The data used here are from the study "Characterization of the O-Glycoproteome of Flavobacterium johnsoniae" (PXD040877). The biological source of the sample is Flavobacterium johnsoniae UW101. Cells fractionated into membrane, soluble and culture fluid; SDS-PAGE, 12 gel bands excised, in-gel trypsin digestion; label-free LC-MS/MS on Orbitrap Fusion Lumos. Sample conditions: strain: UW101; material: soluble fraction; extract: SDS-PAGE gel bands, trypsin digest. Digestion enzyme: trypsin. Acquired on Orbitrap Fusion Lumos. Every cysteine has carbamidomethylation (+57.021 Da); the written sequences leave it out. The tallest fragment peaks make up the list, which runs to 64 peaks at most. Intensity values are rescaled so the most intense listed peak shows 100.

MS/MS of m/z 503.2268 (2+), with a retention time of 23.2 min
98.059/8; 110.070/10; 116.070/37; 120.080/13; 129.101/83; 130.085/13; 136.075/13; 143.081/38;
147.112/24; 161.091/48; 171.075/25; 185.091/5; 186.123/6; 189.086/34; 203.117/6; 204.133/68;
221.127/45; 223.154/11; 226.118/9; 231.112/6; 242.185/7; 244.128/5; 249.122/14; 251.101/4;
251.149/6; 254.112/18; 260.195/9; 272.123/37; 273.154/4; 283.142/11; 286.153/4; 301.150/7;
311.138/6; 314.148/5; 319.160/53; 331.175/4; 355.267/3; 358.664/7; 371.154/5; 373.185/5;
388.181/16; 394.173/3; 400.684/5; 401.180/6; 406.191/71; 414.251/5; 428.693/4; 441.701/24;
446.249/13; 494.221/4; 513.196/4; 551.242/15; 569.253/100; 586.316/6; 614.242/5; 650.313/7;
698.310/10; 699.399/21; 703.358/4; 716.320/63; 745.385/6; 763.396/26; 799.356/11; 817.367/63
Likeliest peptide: STTFYSN[Deamidated]GK, probability 99%
PTMs: deamidation on N7; Elemental formula: C44H64N10O17; Theoretical neutral mass: 1004.4451 Da; Precursor error: -6.0 ppm; From protein: GHMP kinase (Fjoh_1417, A5FK20); Protein positions: 2-10; Residues whose order the peaks leave open: S1-T2
Peaks accounted for: {"immonium F": 120.08, "y1-H2O+": 129.10, "y1-NH3+": 130.09, "immonium Y": 136.08, "y1+": 147.11, "a2+": 161.09, "b2-H2O+": 171.08, "y2-H2O+": 186.12, "b2+": 189.09, "y2+": 204.13, "internal-TF-CO": 221.13, "internal-TF-H2O": 231.11, "internal-TF": 249.12, "internal-YS": 251.10, "b3-H2O+": 272.12, "internal-FY-CO": 283.14, "y3-H2O+": 301.15, "internal-FY": 311.14, "y3+": 319.16, "y6++": 358.66, "y4-H2O+": 388.18, "y4+": 406.19, "p-H2O++": 494.22, "internal-FYSN[Deamidated]": 513.20, "y5-H2O+": 551.24, "y5+": 569.25, "y6-H2O+": 698.31, "y6+": 716.32, "y7-H2O+": 799.36, "y7+": 817.37}